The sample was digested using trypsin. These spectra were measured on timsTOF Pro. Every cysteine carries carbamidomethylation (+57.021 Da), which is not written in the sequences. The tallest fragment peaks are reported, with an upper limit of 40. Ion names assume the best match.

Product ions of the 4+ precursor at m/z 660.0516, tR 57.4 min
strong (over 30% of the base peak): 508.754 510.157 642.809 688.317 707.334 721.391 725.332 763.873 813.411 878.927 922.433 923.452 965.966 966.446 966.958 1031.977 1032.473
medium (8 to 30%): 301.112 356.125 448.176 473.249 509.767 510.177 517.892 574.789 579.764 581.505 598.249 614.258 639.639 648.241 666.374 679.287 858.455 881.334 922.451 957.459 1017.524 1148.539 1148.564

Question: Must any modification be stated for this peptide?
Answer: Modifications to report: none.

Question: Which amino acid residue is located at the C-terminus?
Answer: That is arginine (R).

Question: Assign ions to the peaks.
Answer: y6 721.391, y7 +H 858.455, y8(2+) +S 473.249, y9(2+) +A 508.754, y11(2+) +HM 642.809, y12(2+) +E 707.334, y13(2+) +I 763.873, y14(2+) +V 813.411, y15(2+) +M 878.927, y16(2+) +S 922.451, y17(2+) +S 965.966, b4 448.176, b8 881.334, y17-NH3(2+) 957.459

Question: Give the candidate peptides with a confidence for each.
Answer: GFDQQMSSMVIEHMASHGTQFLR 0.99

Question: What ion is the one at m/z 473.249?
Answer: m/z 473.249: y8(2+), the last 8 residues (SHGTQFLR), charge 2+.

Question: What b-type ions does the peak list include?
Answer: b4 and b8.